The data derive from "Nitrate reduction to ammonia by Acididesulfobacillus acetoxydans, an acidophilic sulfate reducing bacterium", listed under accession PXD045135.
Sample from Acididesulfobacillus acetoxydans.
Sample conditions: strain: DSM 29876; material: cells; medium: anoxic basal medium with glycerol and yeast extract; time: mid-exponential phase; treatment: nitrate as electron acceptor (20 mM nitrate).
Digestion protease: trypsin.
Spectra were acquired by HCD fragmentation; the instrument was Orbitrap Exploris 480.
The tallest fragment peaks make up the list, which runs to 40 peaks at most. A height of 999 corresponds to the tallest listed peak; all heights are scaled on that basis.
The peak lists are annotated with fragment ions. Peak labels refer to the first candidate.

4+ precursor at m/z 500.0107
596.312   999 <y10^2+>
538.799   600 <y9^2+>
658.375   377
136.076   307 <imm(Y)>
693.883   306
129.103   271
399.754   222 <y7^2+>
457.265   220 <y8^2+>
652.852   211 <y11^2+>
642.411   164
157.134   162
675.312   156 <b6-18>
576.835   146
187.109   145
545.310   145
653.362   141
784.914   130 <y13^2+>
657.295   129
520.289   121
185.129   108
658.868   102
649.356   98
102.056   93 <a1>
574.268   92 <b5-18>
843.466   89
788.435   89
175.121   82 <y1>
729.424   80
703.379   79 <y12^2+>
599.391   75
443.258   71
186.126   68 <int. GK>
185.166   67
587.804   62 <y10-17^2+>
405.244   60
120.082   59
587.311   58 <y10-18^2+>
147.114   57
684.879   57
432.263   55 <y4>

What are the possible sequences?
ENGKYTLDYDRPLSIGR - very strong

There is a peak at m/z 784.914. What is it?
mz=784.914; ion=y13^2+; description=the last 13 residues (YTLDYDRPLSIGR), charge 2+

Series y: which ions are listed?
y1, y4, y7, y8, y9, y10, y11, y12 and y13.